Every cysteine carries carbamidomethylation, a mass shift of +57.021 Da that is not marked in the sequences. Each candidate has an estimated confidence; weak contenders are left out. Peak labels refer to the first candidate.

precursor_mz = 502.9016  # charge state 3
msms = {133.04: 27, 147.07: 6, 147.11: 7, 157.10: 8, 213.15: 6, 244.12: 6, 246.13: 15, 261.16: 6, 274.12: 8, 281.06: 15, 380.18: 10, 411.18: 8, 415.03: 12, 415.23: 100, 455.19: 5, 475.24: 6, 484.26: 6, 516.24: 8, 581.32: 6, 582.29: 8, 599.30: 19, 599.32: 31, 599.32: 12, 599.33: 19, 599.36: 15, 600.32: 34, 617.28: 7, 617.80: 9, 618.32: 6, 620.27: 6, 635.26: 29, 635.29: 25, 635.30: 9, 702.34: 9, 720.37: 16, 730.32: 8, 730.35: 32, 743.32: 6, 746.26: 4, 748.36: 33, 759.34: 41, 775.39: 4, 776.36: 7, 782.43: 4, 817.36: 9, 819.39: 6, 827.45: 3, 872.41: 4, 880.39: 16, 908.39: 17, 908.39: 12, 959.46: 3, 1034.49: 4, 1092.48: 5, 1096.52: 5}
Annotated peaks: 133.04 = a1 | 147.11 = y1 | 261.16 = y2 | 274.12 = b2 | 380.18 = y7²⁺ | 411.18 = b3 | 415.23 = y4 | 475.24 = internal-LHHS | 484.26 = y5-H2O | 582.29 = y6-NH3 | 599.32 = y6 | 730.35 = b6-H2O | 748.36 = b6 | 759.34 = y7 | 880.39 = a7 | 908.39 = b7 | 959.46 = y9 | 1092.48 = b9 | 1096.52 = y10
Putative peptide: CLHHSICPSPGNK
Match confidence: secure
Mass error: -2.5 ppm
Bond coverage: 8 of 12
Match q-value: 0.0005
Measured neutral mass: 1505.683 Da
Residues the ladder does not order: C1-L2, S5-I6, P8-S9, P10-G11

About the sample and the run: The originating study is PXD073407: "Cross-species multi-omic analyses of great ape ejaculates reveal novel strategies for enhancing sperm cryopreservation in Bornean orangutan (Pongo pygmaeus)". Organisms in this study: Pan troglodytes and Pongo pygmaeus. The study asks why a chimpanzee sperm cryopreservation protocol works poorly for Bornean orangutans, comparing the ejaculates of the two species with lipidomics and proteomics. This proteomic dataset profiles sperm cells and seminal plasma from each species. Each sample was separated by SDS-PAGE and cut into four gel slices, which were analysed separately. The sample: material: sperm cells. Cleaved with trypsin. Acquisition instrument: Orbitrap Fusion.